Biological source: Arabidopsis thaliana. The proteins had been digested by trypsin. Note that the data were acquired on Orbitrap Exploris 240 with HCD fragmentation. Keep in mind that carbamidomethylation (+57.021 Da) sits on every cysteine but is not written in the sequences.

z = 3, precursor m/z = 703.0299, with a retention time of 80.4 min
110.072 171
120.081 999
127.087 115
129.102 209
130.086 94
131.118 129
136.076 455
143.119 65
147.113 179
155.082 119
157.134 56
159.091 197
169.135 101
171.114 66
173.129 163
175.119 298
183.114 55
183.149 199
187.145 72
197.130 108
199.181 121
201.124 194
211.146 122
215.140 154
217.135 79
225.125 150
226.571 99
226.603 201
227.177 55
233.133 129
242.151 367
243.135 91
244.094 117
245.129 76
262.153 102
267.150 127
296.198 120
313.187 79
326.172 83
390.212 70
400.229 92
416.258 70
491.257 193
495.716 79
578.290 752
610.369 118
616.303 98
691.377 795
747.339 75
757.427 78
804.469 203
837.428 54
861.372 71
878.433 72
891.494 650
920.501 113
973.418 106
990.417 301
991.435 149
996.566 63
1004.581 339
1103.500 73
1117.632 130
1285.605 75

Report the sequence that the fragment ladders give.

The precursor at m/z 703.0299, charge 3+, has a neutral mass of 2106.068 Da.

The y series is read from the C-terminus and starts from water plus a proton (19.018):
y1 175.119: +156.101 = R
y2 262.153: +87.034 = S
y3 390.212: +128.059 = Q
y4 491.257: +101.045 = T
y5 578.290: +87.033 = S
y6 691.377: +113.087 = L/I
y7 804.469: +113.092 = L/I
y8 891.494: +87.025 = S
y9 1004.581: +113.087 = L/I
Going from the last y ion to the whole peptide (MH+): 1102.49 = residues not identified by this step

Series: b; read from: N-terminus; start: a proton (1.007):
b2 242.151: +241.144 = a gap (could be L/I + Q, in either order)
b3 313.187: +71.036 = A
b 616.303: +303.116 = residues not identified by this step
b 747.339: +131.036 = M
b 861.372: +114.033 = N
b 990.417: +129.045 = E
b 1103.500: +113.083 = L/I

These singly charged ions give only part of the sequence: <241.144>A<303.116>MNELLSLLSTQSR. L is written for L/I.

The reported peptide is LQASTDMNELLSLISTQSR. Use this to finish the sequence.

241.144 Da is LQ, whose residues add up to 241.143.
303.116 Da is STD, whose residues add up to 303.107.
Whole peptide: calculated 2106.063 Da, measured 2106.068.

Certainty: 99%
Annotated peaks: 175.119 [y1] | 262.153 [y2] | 390.212 [y3] | 491.257 [y4] | 578.290 [y5] | 691.377 [y6] | 804.469 [y7] | 891.494 [y8] | 1004.581 [y9] | 242.151 [b2] | 313.187 [b3] | 616.303 [b6] | 747.339 [b7] | 861.372 [b8] | 990.417 [b9] | 1103.500 [b10] | 245.129 [y2-NH3] | 225.125 [b2-NH3] | 1285.605 [b12-H2O] | 173.129 [internal-LS-CO] | 183.114 [internal-LS-H2O] | 199.181 [internal-LL-CO] | 201.124 [internal-LS] | 215.140 [internal-EL-CO] | 227.177 [internal-LL] | 243.135 [internal-EL] | 244.094 [internal-NE]